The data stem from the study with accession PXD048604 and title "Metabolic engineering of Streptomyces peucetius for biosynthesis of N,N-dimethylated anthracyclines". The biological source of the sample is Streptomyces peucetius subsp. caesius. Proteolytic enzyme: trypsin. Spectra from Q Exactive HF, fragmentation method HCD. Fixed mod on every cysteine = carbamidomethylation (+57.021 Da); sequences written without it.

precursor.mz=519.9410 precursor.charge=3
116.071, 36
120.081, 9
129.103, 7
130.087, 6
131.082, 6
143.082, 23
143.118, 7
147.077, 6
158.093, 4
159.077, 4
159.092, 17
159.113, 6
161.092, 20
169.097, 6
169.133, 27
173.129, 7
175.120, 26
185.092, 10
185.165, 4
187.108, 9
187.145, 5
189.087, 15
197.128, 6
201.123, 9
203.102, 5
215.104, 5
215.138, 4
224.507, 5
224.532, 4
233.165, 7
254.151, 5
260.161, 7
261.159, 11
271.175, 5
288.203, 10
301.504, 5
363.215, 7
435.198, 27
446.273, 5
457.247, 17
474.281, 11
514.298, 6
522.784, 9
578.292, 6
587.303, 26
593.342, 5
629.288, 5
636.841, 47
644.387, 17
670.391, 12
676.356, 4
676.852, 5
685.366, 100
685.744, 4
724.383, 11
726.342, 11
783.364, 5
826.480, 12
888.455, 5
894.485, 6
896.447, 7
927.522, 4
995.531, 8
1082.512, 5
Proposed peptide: STPVEREDGLWLR
Assignment confidence: 0.99
Formula: C68H108N20O22
Theoretical neutral mass: 1556.7947 Da
Error: +4.1 ppm
Share of listed intensity explained: 53%
What each peak is: y1-NH3+ 158.093; imm. W 159.092; a2+ 161.092; int. PV-CO 169.133; y1+ 175.120; b2+ 189.087; int. PV 197.128; y2-NH3+ 271.175; y2+ 288.203; y11+++ 457.247; y3+ 474.281; y8++ 522.784; y9-H2O++ 578.292; y9++ 587.303; y10++ 636.841; y5+ 644.387; y11-H2O++ 676.356; y11-NH3++ 676.852; y11++ 685.366; int. PVERED 726.342; y7+ 888.455